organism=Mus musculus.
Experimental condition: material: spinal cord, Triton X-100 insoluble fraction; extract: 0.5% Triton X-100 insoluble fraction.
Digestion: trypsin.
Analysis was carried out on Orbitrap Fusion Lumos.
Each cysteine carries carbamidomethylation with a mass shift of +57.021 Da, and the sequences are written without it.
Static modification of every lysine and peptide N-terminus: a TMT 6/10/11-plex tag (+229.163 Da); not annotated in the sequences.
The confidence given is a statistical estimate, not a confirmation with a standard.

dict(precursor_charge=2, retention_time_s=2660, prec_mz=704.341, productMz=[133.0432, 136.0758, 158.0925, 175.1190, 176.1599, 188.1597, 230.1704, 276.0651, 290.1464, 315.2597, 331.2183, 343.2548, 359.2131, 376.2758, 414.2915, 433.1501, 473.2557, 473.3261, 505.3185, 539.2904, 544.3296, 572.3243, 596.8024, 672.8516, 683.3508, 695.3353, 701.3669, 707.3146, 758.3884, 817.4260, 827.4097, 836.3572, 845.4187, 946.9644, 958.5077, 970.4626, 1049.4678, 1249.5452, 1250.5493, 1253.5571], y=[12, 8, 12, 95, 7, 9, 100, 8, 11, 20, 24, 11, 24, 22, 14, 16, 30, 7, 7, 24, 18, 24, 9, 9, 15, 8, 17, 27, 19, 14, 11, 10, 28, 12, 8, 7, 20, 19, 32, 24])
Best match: ENVEGSLCDR (almost certain)
Formula: C53[13C]4H95N16[15N]O22S | Share of listed intensity explained: 69% | Observed mass: 1406.667 Da
Explained peaks: 133.0432 imm. C(cam); 158.0925 y(1)-NH3+; 175.1190 y(1)+; 230.1704 intact tag; 276.0651 int(CD); 290.1464 y(2)+; 331.2183 a(1)+; 359.2131 b(1)+; 433.1501 y(3)-NH3+; 473.2557 b(2)+; 544.3296 a(3)+; 572.3243 b(3)+; 683.3508 b(4)-H2O+; 695.3353 precursor-H2O++; 701.3669 b(4)+; 707.3146 y(6)+; 758.3884 b(5)+; 817.4260 a(6)+; 827.4097 b(6)-H2O+; 836.3572 y(7)+; 845.4187 b(6)+; 958.5077 b(7)+; 1049.4678 y(9)+